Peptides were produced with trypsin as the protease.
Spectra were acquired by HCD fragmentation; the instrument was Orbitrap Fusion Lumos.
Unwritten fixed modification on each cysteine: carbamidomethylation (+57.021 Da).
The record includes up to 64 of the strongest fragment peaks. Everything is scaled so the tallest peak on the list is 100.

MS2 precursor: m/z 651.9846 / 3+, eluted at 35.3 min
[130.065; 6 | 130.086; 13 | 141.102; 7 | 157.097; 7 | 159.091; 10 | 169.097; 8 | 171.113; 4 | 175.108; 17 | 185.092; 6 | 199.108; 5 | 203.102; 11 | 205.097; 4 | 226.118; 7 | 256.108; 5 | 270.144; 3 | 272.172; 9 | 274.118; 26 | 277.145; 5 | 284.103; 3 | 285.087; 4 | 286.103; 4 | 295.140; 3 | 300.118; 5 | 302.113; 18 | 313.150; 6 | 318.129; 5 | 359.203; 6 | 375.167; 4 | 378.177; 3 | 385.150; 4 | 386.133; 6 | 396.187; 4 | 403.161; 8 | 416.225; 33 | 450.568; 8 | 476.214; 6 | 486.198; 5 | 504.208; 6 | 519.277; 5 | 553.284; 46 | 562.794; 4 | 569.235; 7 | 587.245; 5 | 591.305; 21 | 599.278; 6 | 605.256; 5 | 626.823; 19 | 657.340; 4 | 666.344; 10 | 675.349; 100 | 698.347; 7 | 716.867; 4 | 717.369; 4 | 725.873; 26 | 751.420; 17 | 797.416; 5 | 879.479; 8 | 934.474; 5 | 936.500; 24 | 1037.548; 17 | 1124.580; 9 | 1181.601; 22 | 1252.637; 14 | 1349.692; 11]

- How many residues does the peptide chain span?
  Residue count: 19.

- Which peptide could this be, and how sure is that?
  TTDWTPAGSTGQVVHGSPR (secure, 99%)

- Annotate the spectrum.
  internal-PA-CO	141.102
imm W	159.091
internal-PA	169.097
internal-TP-CO	171.113
a2	175.108
b2-H2O	185.092
internal-TP	199.108
b2	203.102
internal-PAG	226.118
internal-TPA	270.144
y2	272.172
internal-DW-CO	274.118
y5++	277.145
b3-H2O	300.118
internal-DW	302.113
internal-PAGS	313.150
b3	318.129
y3	359.203
internal-TDW-H2O	385.150
internal-TDW	403.161
y4	416.225
a4	476.214
b4-H2O	486.198
b4	504.208
y10++	519.277
y5	553.284
y11++	562.794
b5-H2O	587.245
y12++	591.305
b5	605.256
y13++	626.823
y14-H2O++	666.344
y14++	675.349
y15-H2O++	716.867
y15-H2O++ iso1	717.369
y15++	725.873
y7	751.420
y8	879.479
y9	936.500
y10	1037.548
y11	1124.580
y12	1181.601
y13	1252.637
y14	1349.692

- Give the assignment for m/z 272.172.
  The m/z 272.172 peak is y2, meaning the last 2 residues (PR), charge 1+.

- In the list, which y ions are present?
  y2, y3, y4, y5, y7, y8, y9, y10, y11, y12, y13, y14 and y15.

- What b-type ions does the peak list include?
  b2, b3, b4 and b5.

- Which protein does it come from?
  Cartilage intermediate layer protein 1 (CILP, O75339), residues 96 to 114.